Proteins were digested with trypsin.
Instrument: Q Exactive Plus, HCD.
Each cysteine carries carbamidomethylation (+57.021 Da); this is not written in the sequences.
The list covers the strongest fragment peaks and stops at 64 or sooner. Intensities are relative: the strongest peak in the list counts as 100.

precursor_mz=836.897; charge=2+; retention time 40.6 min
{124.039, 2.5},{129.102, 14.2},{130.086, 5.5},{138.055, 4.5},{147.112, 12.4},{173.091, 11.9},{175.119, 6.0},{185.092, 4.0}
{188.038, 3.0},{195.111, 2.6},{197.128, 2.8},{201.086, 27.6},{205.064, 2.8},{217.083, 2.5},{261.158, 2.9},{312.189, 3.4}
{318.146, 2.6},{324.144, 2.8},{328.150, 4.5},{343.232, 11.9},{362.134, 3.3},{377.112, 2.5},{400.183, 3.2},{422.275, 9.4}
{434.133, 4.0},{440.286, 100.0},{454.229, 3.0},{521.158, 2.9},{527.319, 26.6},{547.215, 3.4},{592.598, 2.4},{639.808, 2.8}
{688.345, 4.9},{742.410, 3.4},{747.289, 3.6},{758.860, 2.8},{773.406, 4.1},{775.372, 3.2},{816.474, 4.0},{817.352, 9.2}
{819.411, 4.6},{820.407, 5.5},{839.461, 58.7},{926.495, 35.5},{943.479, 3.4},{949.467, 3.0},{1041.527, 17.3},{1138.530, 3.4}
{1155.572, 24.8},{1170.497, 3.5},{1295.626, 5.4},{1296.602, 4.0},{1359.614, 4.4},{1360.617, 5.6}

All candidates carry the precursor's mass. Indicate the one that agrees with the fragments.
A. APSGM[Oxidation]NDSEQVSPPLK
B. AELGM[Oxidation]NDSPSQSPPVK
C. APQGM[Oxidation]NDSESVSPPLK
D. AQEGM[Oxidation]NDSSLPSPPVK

Choice B, AELGM[Oxidation]NDSPSQSPPVK. Matched b and y ions stand at 2 for A, 12 for B, 1 for C and 4 for D.

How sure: 0.99
Annotated peaks: 440.286 (y4), 839.461 (y8), 926.495 (y9), 201.086 (b2), 527.319 (y5), 1155.572 (y11), 1041.527 (y10), 129.102 (y1-H2O), 147.112 (y1), 173.091 (a2), 343.232 (y3), 422.275 (y4-H2O), 1360.617 (y13 13C), 130.086 (y1-NH3), 1295.626 (y13-CH4SO), 1359.614 (y13), 185.092 (internal SP), 434.133 (internal GM[Oxidation]ND), 747.289 (b7), 742.410 (y7), 1138.530 (y11-NH3), 400.183 (internal SPSQ), 454.229 (b5-CH4SO), 197.128 (internal PV), 205.064 (internal GM[Oxidation]), 195.111 (internal PP), 318.146 (internal LGM[Oxidation]), 377.112 (internal M[Oxidation]ND)